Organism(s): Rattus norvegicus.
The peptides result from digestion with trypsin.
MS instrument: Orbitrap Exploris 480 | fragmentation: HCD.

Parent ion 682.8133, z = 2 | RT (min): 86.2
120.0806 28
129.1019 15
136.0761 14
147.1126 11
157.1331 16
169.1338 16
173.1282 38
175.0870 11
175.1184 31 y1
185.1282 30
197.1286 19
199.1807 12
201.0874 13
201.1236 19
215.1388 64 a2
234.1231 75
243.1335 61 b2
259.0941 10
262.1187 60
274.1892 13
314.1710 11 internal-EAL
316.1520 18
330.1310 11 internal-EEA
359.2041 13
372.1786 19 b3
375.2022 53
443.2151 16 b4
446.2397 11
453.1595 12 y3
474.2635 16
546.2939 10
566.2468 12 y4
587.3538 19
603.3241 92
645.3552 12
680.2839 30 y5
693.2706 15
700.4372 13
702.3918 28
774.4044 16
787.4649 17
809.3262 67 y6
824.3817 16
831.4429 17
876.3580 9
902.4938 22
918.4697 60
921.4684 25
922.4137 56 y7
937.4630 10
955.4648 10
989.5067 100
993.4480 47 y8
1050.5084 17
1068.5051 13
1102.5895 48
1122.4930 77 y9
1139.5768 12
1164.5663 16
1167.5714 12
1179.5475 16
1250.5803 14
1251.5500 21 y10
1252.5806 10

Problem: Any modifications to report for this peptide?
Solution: Yes, this peptide has methylthio (MMTS) blocking on C9.

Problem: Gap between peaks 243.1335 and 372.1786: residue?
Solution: The gap is 129.0451, which matches glutamate (E), residue mass 129.0426.

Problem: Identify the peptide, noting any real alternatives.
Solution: LEEALENLC(mmts)ER
Certainty: 0.99
Likely also present: SLDM(ox)DSIIAEVR (2+), giving b2 201.12, y2 274.19, b3 316.15, y5 587.35, y6 700.44, y7 787.46, y8 902.49